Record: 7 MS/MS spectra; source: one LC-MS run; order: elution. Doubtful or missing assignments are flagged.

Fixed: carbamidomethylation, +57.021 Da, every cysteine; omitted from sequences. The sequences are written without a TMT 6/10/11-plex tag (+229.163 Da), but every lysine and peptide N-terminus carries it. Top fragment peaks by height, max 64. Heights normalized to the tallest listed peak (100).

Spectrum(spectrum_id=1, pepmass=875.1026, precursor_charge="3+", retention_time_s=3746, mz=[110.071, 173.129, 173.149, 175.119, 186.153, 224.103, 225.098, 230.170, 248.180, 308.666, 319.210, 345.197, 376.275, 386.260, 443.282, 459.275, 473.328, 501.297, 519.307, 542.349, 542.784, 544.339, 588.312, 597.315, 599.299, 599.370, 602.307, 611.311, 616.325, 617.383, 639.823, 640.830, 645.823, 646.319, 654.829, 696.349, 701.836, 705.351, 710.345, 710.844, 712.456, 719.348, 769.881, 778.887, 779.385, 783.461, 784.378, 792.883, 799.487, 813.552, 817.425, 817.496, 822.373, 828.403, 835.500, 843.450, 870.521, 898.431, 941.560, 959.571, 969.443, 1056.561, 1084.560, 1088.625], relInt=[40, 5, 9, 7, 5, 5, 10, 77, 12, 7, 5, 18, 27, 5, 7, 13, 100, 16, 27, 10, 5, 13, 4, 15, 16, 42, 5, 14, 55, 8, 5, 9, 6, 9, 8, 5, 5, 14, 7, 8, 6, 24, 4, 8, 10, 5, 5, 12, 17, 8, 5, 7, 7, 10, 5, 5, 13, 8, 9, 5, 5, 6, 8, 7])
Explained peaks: 110.071 is immonium H | 225.098 is internal SH | 230.170 is tag ion | 308.666 is b3 2+ | 345.197 is b1 | 376.275 is y1 | 473.328 is y2 | 501.297 is b2 | 542.349 is y3-H2O | 542.784 is b9 2+ | 599.299 is b3-NH3 | 599.370 is y4-H2O | 602.307 is b10-H2O 2+ | 611.311 is b10 2+ | 616.325 is b3 | 617.383 is y4 | 645.823 is b11-H3PO4 2+ | 646.319 is b11-H3PO4 2+ M+1 | 701.836 is y11 2+ | 710.345 is b12-H3PO4 2+ | 710.844 is b12-H3PO4 2+ M+1 | 712.456 is y5-H2O | 799.487 is y6-H2O | 817.496 is y6 | 843.450 is b6 | 870.521 is y7-H2O | 898.431 is b16-H3PO4 2+ | 941.560 is y8-H2O | 959.571 is y8 | 1056.561 is a9 | 1084.560 is b9 | 1088.625 is y9-H2O
Match: DRN(deam)GIGPGSHS(ph)EFAASIGSPK
Match confidence: fairly confident, 85%
Runners-up: another sequence or form (doubtful, 15%)

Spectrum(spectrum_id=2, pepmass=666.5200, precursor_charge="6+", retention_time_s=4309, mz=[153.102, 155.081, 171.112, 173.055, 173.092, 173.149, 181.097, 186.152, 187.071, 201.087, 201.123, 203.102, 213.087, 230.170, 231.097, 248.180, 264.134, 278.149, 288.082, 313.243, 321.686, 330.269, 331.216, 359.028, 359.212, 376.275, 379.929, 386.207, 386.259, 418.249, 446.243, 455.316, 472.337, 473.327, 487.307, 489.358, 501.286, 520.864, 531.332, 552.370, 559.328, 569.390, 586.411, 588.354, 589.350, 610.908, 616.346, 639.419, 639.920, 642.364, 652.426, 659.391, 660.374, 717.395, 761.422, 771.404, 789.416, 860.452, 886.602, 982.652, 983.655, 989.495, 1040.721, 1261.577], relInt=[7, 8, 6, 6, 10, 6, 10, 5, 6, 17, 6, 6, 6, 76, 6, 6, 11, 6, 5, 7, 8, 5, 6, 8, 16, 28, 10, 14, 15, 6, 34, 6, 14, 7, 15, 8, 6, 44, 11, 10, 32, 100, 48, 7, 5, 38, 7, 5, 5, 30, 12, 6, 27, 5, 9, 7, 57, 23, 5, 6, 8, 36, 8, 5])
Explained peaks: 155.081 is internal AT-H2O | 171.112 is internal VA | 173.055 is internal DG | 173.092 is internal AT | 187.071 is internal EG | 201.087 is internal EA | 201.123 is internal SL | 203.102 is internal TE-CO | 213.087 is internal TE-H2O | 230.170 is tag ion | 231.097 is internal TE | 288.082 is internal DGD | 331.216 is a1 | 359.212 is b1 | 376.275 is y1 | 379.929 is y6 3+ | 418.249 is a2 | 446.243 is b2 | 455.316 is internal PK | 472.337 is y4 2+ | 487.307 is internal EK | 489.358 is y2 | 520.864 is y5 2+ | 531.332 is a3 | 552.370 is internal PPK | 559.328 is b3 | 569.390 is y6 2+ | 586.411 is y3 | 588.354 is internal TEK | 610.908 is y7-H3PO4 2+ | 616.346 is internal EKE | 642.364 is b4-H2O | 659.391 is internal ATEK | 660.374 is b4 | 717.395 is internal TEKE | 761.422 is a5 | 771.404 is b5-H2O | 789.416 is b5 | 860.452 is b6 | 989.495 is b7 | 1040.721 is y5
Match: ESLTEAEVATEKEGEDGDQPTT(ph)PPKPLK with an M+1 precursor
Match confidence: fairly confident, 85%
Runners-up: ESLTEAEVAT(ph)EKEGEDGDQPTTPPKPLK with an M+1 precursor (doubtful, 10%)

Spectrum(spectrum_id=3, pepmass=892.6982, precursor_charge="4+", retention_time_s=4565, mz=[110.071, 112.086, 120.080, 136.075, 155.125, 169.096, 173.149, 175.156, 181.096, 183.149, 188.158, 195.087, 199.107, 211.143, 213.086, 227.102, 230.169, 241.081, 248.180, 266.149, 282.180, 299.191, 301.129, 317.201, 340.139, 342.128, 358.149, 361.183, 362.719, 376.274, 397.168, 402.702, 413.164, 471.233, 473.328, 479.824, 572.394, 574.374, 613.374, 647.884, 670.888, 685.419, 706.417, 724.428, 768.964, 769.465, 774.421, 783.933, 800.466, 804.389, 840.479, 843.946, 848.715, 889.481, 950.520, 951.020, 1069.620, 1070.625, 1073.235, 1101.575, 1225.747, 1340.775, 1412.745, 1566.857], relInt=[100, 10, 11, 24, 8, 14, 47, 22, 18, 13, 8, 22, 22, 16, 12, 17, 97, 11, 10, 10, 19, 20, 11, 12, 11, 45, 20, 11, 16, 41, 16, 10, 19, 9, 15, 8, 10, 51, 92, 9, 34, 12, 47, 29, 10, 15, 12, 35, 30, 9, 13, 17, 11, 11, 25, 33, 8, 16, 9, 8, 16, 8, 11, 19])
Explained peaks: 110.071 is immonium H | 112.086 is immonium R-NH3 | 136.075 is immonium Y | 169.096 is internal PA | 181.096 is internal TP-H2O | 183.149 is internal LP-CO | 195.087 is internal HG | 199.107 is internal TP | 211.143 is internal LP | 227.102 is internal PE | 230.169 is tag ion | 266.149 is internal PPA | 317.201 is b1 | 342.128 is internal PEN(deam) | 358.149 is internal HGY | 362.719 is b5-H2O 2+ | 376.274 is y1 | 471.233 is internal HGYL | 574.374 is y3 | 613.374 is y9 2+ | 670.888 is y10 2+ | 724.428 is b5-H2O | 783.933 is y12 2+ | 800.466 is y5 | 840.479 is y13 2+ | 950.520 is y15 2+ | 951.020 is y15 2+ M+1 | 1225.747 is y9 | 1340.775 is y10 | 1566.857 is y12
Match: SPARTPPAS(ph)LY(ph)HGYLPEN(deam)GVLRPEPTK with an M+1 precursor
Match confidence: leaning, 70%
Runners-up: another sequence or form (doubtful, 30%)

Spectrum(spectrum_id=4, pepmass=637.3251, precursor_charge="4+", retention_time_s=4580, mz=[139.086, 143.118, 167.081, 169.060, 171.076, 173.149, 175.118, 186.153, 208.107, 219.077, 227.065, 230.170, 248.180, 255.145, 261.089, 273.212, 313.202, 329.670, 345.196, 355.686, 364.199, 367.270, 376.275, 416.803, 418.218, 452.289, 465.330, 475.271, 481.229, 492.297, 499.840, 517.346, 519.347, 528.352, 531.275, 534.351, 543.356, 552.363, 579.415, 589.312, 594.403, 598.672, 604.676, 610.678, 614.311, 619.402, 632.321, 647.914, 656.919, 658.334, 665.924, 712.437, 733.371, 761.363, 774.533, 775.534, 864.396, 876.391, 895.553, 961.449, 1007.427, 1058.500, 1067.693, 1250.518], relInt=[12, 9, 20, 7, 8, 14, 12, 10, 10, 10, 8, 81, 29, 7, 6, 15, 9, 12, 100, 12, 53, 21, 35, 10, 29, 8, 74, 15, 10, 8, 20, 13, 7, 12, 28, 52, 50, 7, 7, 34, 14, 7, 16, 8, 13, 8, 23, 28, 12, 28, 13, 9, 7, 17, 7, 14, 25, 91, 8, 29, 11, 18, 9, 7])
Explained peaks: 230.170 is tag ion | 345.196 is b1 | 367.270 is y2 2+ | 376.275 is y1 | 416.803 is y3 2+ | 465.330 is y4 2+ | 499.840 is y5-H2O 2+ | 531.275 is b2 | 543.356 is y6-H2O 2+ | 552.363 is y6 2+ | 614.311 is b3-H3PO4 | 656.919 is y9-H2O 2+ | 665.924 is y9 2+
Match: N(deam)WT(ph)EDMEGGISSPVKK
Match confidence: leaning, 65%
Runners-up: another sequence or form (doubtful, 35%)

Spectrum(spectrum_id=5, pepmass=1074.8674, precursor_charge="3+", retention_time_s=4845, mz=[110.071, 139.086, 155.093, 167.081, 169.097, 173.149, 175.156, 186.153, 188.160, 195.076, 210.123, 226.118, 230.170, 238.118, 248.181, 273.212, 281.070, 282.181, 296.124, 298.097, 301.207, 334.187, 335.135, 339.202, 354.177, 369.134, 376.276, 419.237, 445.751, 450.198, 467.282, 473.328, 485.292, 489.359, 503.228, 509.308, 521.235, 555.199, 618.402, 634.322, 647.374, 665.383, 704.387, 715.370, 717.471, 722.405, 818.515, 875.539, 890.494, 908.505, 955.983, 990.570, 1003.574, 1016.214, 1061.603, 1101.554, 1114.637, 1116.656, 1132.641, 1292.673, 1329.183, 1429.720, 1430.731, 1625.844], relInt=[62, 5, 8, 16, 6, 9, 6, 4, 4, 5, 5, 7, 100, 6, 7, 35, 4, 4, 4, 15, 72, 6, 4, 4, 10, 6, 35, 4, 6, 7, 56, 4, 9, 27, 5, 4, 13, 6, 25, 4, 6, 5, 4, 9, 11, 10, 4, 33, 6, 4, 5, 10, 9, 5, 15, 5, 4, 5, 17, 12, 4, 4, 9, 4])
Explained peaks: 110.071 is immonium H | 169.097 is internal PA | 226.118 is internal GPA | 230.170 is tag ion | 273.212 is a1 | 282.181 is internal PAL | 298.097 is internal HC | 301.207 is b1 | 334.187 is internal PVH | 339.202 is internal GPAL | 369.134 is internal HCA | 376.276 is y1 | 467.282 is b3-H2O | 485.292 is b3 | 489.359 is y2 | 618.402 is y3 | 665.383 is b5-H3PO4 | 715.370 is y11 2+ | 717.471 is y4 | 722.405 is b6-H3PO4 | 818.515 is y5 | 875.539 is y6 | 890.494 is b8-H3PO4 | 990.570 is y7 | 1003.574 is b9-H3PO4 | 1061.603 is y8 | 1101.554 is b9 | 1114.637 is y9-H2O | 1116.656 is b10-H3PO4 | 1132.641 is y9 | 1292.673 is y10 | 1429.720 is b13 | 1430.731 is b13 M+1 | 1625.844 is y13
Match: APSPT(ph)GPALISGAS(ph)PVHCAADGTVELK with an M+1 precursor
Match confidence: tentative, 55%
Runners-up: APS(ph)PTGPALISGAS(ph)PVHCAADGTVELK with an M+1 precursor (doubtful, 20%); APSPT(ph)GPALIS(ph)GASPVHCAADGTVELK with an M+1 precursor (doubtful, 20%); APS(ph)PTGPALIS(ph)GASPVHCAADGTVELK with an M+1 precursor (doubtful, 5%)

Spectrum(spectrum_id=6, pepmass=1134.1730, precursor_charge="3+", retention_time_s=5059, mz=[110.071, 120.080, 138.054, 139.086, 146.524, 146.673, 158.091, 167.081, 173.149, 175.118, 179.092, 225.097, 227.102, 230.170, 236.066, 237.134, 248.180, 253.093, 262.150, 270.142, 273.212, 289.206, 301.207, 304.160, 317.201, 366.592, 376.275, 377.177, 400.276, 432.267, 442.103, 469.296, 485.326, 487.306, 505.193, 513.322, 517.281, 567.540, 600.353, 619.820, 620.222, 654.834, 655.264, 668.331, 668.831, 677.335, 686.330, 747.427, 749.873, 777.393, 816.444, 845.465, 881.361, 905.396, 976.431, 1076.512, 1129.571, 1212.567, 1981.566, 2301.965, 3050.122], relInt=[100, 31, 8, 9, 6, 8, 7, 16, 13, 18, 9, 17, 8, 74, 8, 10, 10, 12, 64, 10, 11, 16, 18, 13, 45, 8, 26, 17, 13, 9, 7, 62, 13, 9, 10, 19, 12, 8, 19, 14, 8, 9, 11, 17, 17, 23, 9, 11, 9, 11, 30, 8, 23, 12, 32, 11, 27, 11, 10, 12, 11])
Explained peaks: 110.071 is immonium H | 120.080 is immonium F | 158.091 is y1-NH3 | 175.118 is y1 | 225.097 is internal HS | 227.102 is internal PE | 230.170 is tag ion | 253.093 is internal DH | 262.150 is y2 | 289.206 is a1 | 317.201 is b1 | 377.177 is y3 | 485.326 is a3 | 505.193 is internal PEYD | 513.322 is b3 | 600.353 is b4 | 620.222 is internal PEYDD | 655.264 is y5 | 677.335 is b11-H3PO4 2+ | 747.427 is b5 | 777.393 is b13-H3PO4 2+ | 816.444 is b6-H3PO4 | 881.361 is y7 | 1129.571 is b9-H3PO4
Match: SPVSFS(ph)PTDHSLSTSSGSSIFTPEYDDSR with an M+1 precursor
Match confidence: fairly confident, 85%
Runners-up: another sequence or form (doubtful, 15%)

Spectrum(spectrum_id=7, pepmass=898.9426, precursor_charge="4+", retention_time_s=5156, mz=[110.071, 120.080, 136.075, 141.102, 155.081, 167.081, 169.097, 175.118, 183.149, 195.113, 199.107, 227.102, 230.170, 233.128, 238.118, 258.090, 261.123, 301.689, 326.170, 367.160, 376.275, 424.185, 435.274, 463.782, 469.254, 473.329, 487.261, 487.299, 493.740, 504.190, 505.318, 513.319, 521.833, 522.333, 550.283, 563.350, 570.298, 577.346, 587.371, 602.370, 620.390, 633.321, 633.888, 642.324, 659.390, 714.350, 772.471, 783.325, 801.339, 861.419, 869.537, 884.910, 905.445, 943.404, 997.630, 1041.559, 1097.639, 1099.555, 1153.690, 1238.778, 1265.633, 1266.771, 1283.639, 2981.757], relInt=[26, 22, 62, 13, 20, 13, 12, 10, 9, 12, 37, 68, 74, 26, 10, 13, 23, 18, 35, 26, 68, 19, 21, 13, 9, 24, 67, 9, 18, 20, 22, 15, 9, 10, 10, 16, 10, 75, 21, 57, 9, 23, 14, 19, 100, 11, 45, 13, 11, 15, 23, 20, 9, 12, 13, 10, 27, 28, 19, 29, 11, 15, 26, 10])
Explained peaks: 110.071 is immonium H | 136.075 is immonium Y | 230.170 is tag ion | 301.689 is y3 2+ | 326.170 is internal PEV | 376.275 is y1 | 424.185 is internal PYY | 493.740 is b7 2+ | 505.318 is y2 | 550.283 is b8 2+ | 602.370 is y3 | 642.324 is b10-H3PO4 2+ | 659.390 is y4 | 772.471 is y5 | 943.404 is b14-NH3 2+ | 1097.639 is y8 | 1099.555 is b8 | 1283.639 is b10-H3PO4
Match: ETTSHNSLTT(ph)PCYTPYYVAPEVLGPEK
Match confidence: tentative, 45%
Runners-up: ETTSHNSLT(ph)TPCYTPYYVAPEVLGPEK (doubtful, 15%); ETTSHNSLTTPCY(ph)TPYYVAPEVLGPEK (doubtful, 10%); ETTSHNSLTTPCYTPY(ph)YVAPEVLGPEK (doubtful, 10%); another sequence or form (doubtful, 20%)

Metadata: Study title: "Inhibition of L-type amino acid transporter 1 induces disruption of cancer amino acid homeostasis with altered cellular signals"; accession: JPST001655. Organism of origin: Homo sapiens. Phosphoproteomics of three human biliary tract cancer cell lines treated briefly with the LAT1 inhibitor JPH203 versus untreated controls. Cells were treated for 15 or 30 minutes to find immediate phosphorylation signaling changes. Cleaved with trypsin. The instrument in this experiment was Q Exactive.